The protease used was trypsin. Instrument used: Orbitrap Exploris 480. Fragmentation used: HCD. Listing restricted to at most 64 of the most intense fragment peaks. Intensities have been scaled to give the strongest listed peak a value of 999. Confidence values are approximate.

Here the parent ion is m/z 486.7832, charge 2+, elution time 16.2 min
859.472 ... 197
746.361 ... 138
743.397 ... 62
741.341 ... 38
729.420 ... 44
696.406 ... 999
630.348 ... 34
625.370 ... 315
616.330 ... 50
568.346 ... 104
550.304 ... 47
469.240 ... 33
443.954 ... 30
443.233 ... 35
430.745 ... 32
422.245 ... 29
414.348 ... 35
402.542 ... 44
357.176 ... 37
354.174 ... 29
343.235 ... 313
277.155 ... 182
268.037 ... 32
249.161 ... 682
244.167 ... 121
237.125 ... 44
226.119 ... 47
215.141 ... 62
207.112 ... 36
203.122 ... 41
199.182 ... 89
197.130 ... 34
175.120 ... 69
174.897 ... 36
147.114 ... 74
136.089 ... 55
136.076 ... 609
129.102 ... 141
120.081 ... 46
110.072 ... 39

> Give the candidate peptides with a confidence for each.
LYAGPQPVK
ID confidence: 99%

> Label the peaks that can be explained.
147.114 (y1); 343.235 (y3); 568.346 (y5); 625.370 (y6); 696.406 (y7); 859.472 (y8); 277.155 (b2); 129.102 (y1-18); 249.161 (a2); 197.130 (int(PV)); 226.119 (int(PQ)); 136.076 (imm(Y))

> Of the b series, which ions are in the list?
b2.

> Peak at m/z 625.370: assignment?
Peak m/z 625.370 -> y6: the last 6 residues (GPQPVK), charge 1+.

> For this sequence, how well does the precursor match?
Calc. m/z 486.7793, error +8.0 ppm.